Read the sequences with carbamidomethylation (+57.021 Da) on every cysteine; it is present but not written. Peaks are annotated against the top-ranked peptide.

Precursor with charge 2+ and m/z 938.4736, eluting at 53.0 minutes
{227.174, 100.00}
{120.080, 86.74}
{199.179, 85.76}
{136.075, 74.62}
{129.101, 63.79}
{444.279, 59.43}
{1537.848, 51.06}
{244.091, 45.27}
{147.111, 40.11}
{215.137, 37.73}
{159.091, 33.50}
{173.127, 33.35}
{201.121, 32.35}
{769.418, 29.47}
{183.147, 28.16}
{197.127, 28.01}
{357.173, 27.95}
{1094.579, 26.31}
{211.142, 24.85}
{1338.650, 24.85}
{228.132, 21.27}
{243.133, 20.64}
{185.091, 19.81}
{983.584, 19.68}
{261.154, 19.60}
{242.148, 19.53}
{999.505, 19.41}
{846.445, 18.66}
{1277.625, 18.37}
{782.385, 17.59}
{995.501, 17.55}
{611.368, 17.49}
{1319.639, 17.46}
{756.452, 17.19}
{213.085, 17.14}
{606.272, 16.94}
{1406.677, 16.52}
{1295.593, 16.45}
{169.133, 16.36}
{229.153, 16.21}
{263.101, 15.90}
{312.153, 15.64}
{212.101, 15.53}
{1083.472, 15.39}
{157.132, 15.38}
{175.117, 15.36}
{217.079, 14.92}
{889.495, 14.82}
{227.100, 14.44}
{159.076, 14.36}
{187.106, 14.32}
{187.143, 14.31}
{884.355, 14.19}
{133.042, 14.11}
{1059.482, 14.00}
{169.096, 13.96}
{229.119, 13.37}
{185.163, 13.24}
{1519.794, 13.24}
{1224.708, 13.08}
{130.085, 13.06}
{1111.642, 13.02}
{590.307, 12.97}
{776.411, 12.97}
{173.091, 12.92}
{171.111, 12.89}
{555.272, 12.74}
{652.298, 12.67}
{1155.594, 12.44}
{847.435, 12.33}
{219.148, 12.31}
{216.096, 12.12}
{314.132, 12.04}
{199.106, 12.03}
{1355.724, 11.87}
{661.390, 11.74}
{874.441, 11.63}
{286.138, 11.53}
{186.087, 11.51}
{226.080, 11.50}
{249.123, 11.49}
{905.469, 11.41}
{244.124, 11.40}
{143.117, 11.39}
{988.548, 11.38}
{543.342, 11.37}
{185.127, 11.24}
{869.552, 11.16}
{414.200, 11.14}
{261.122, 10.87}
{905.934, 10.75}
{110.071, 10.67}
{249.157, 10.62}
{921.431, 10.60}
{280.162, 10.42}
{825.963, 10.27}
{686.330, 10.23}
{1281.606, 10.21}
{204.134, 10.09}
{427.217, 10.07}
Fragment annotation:
ion	m/z
y1 +K	147.11
y2 +G	204.13
y3 +G	261.15
y7	661.39
y8 +D	776.41
y9 +L	889.50
y10 +V	988.55
y12 +CE	1277.63
y13 +E	1406.68
y14 +L	1519.79
b2 +EN	244.09
b3 +L	357.17
y1-H2O	129.10
y1-NH3	130.09
y2-NH3	187.11
y3-NH3	244.12
b2-H2O	226.08
a2	216.10
Imm-C(cam)	133.04
Top hit: ENLLECEVLDSSILGGK
Estimated confidence: 90%
PTMs: only the fixed ones | Molecular formula: C79H134N20O30S | Calculated monoisotopic mass: 1874.9295 Da | Precursor mass error: +1.7 ppm | Share of listed intensity explained: 19% | Cleavages seen: 11 of 16 | Measured neutral mass: 1874.933 Da
Likely interfering peptide: IIIPSELQNLGGVVPSIK (2+, m/z 939.06): b2 227.17, y4 444.28, y8 756.45, y10 983.58, y11 1111.64, y15 1537.85

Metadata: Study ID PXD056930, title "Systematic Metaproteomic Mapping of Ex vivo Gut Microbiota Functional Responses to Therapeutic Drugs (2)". Sample conditions: organism: human gut metagenome; material: feces (ex vivo cultured gut microbiota). The proteins had been digested by trypsin. Recorded with HCD fragmentation (instrument: Orbitrap Exploris 480).